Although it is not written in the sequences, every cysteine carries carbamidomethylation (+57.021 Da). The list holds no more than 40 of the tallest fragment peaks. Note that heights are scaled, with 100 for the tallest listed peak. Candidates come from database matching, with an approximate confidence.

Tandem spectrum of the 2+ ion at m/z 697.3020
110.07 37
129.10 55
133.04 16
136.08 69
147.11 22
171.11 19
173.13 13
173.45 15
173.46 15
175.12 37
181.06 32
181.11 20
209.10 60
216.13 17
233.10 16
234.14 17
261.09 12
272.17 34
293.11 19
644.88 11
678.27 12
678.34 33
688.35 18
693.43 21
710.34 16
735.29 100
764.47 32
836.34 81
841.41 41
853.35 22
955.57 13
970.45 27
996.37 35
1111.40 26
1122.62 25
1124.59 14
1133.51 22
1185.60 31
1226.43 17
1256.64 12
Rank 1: EMYEYSESSIR
Reliability: firm, 99%
Formula: C59H88N14O23S | Monoisotopic mass: 1392.5867 Da | Error: +1.9 ppm | Intensity explained: 23% | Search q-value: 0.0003 | Protein match: Rhodanese family protein (SMUL_1500, A0AA86DZG5) | Location: 53-63 | Taxon: Sulfurospirillum multivorans | Neutral mass: 1392.589 Da | Residues whose order the peaks leave open: E1-M2, S6-I10
Explained peaks: 175.12: y1, 678.34: y6, 841.41: y7, 970.45: y8, 1133.51: y9, 261.09: b2, 233.10: a2, 136.08: imm(Y)

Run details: Species in the dataset: Sulfurospirillum multivorans and Sulfurospirillum cavolei NBRC 109482. Sample details: material: cells; extract: crude extract, short SDS gel cleanup. The peptides come from proteins digested with trypsin. The measurements used Orbitrap Fusion as the mass spectrometer and HCD for fragmentation.